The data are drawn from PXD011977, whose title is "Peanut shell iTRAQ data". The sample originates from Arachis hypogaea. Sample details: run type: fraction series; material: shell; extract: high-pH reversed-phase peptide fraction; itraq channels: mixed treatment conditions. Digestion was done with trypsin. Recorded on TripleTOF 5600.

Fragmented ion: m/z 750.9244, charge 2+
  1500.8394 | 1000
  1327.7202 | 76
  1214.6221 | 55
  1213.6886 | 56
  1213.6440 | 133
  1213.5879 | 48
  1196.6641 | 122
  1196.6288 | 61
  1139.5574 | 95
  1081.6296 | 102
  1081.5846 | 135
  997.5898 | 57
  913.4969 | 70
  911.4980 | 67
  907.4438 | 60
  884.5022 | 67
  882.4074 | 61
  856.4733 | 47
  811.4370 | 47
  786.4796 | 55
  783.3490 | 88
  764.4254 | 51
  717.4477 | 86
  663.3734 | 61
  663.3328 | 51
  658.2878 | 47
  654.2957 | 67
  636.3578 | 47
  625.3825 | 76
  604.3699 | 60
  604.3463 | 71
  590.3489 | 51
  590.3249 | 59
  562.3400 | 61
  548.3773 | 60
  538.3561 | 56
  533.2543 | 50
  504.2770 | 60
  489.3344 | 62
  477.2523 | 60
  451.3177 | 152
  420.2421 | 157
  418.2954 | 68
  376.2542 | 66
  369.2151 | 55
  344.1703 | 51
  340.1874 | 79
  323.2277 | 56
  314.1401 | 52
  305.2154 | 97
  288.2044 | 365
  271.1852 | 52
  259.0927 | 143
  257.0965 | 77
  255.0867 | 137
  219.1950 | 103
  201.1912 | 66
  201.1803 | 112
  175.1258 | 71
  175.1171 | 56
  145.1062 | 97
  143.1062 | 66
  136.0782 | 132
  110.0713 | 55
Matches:
- [+304.2054]-DGLFFLTDLR [99%]
Molecular formula: C63[13C]7H109N16[15N]O19
Monoisotopic mass: 1499.8291 Da
Cleavages seen: 7 of 9
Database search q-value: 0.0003
Protein: Zeaxanthin epoxidase, chloroplastic (Ahy_B01g052743, A0A445AQE0)
Residues whose order the peaks leave open: F5-L6, T7-D8
Labelled peaks:
175.1171 → y1
288.2044 → y2
504.2770 → y4
764.4254 → y6
911.4980 → y7
1081.5846 → y9
420.2421 → b1
477.2523 → b2
590.3489 → b3
1213.6440 → b8
562.3400 → a3
1500.8394 → parent